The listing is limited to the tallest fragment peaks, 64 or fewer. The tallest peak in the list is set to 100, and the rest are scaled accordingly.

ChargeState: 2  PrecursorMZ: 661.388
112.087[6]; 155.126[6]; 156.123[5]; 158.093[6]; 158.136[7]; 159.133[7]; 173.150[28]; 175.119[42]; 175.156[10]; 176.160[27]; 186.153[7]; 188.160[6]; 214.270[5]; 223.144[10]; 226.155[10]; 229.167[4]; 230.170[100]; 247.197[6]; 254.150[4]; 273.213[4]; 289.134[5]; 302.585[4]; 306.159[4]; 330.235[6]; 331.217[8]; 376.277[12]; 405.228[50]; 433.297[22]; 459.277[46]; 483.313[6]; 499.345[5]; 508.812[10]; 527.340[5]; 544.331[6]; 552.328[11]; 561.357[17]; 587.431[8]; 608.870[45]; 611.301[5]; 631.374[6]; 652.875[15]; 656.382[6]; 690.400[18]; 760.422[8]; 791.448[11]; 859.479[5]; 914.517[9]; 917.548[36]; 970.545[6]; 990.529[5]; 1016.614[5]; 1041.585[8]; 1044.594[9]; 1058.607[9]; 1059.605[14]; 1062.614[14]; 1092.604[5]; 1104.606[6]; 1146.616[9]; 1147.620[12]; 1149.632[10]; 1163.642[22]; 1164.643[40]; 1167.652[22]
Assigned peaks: y1 +R at 175.12; y2 +M at 306.16; y3 +V at 405.23; b1 +(+229.16)-K(+229.16) at 587.43; b4 +QSD at 917.55; b4++ at 459.28; b5 +V at 1016.61; b5++ at 508.81; y1-NH3 at 158.09; y2-NH3 at 289.13; prec-NH3++ at 652.88; imm. R-NH3 at 112.09; tag ion at 230.17
What it could be: {"(+229.16)-K(+229.16)QSDVMR": "98%"}
PTMs: a TMT 6/10/11-plex tag on the N-terminus and a TMT 6/10/11-plex tag on K1
Elemental formula: C50[13C]8H102N14[15N]2O16S
Calculated mass: 1320.7590 Da
Explained intensity: 38%
Order not fixed by the main ion series: Q2-D4

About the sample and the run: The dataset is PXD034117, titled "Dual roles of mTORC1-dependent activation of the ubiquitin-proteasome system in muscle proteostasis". Taxon: Mus musculus. Conditions of this sample: material: skeletal muscle. The sample was digested using trypsin. Measured on Q Exactive HF.